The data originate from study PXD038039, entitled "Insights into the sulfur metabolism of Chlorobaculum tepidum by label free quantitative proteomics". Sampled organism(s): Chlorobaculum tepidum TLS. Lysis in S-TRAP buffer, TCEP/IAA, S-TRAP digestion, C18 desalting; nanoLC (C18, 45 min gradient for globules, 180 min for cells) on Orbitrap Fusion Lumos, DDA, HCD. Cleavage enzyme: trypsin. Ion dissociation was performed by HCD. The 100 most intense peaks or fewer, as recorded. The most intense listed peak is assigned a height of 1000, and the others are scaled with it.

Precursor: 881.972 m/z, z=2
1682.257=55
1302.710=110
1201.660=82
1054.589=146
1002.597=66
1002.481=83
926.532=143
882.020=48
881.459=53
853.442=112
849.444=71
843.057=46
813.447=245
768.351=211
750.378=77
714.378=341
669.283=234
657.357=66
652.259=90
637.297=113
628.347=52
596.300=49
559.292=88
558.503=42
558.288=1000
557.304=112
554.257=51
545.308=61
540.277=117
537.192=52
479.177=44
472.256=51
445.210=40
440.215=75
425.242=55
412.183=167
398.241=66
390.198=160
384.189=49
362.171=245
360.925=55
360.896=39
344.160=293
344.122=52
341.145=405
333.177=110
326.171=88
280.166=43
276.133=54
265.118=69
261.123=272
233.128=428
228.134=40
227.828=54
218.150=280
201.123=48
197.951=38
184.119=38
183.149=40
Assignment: VTPYTFGALVGVPAGN[Deamidated]AK (almost certain)
Molecular formula: C82H127N19O24 | Monoisotopic mass: 1761.9301 Da | Share of listed intensity explained: 56% | Cleavages seen: 12 of 17 | From protein: Uncharacterized protein (CT1804, Q8KBI3) | Location: 256-273 | Organism: Chlorobaculum tepidum | Precursor neutral mass: 1761.929 Da | Residues the ladder does not order: V1-T2, P3-T5, G7-A8, A17-K18
Assignments:
558.288	y6
341.145	PAGN[Deamidated] internal
714.378	y8
344.160	TPY-H2O internal
218.150	y2
362.171	TPY internal
813.447	y9
412.183	PAGN[Deamidated]A internal
390.198	y4
1054.589	y12
926.532	y10
637.297	PYTFGA internal
333.177	y3
1302.710	b13
559.292	y6 iso1
1201.660	y13
657.357	y7
276.133	FGA internal
201.123	b2
280.166	b3-H2O